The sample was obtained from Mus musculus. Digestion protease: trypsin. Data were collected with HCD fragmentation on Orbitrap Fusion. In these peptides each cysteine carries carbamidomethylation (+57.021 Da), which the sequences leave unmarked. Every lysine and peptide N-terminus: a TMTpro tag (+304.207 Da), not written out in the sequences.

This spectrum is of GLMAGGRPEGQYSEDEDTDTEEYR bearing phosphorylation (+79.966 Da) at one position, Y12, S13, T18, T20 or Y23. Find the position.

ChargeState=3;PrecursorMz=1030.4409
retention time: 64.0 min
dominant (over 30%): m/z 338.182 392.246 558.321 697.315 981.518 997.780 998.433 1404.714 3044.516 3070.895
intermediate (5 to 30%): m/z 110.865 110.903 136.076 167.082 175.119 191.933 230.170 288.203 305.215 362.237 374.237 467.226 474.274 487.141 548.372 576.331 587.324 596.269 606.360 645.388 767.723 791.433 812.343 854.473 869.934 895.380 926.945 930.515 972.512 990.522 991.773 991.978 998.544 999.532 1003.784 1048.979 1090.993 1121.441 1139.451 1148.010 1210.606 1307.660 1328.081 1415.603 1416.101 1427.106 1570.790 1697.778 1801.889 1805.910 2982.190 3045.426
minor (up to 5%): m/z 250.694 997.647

The modification must be on T18, not on T20, to fit y5 at 697.315 and y6 at 812.343. The observation of b15++ at 926.945 and b17++ at 1048.979 is consistent with T18 and inconsistent with S13. A fit to y2 at 338.182, y5 at 697.315 and y6 at 812.343 is obtained with T18 and not with Y23. T18 carries the modification: GLMAGGRPEGQYSEDEDT(ph)DTEEYR.

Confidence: 0.99
Fragment matches: immonium Y = 136.076, y1 = 175.119, cleaved tag = 305.215, y2 = 338.182, b1 = 362.237, y3 = 467.226, b7++ = 474.274, b9++ = 587.324, y4 = 596.269, b3 = 606.360, y5 = 697.315, b6 = 791.433, y6 = 812.343, y7-H3PO4 = 895.380, b15++ = 926.945, b7-NH3 = 930.515, prec-H3PO4+++ = 997.780, b17++ = 1048.979, y9-H3PO4 = 1139.451, b19-H3PO4++ = 1148.010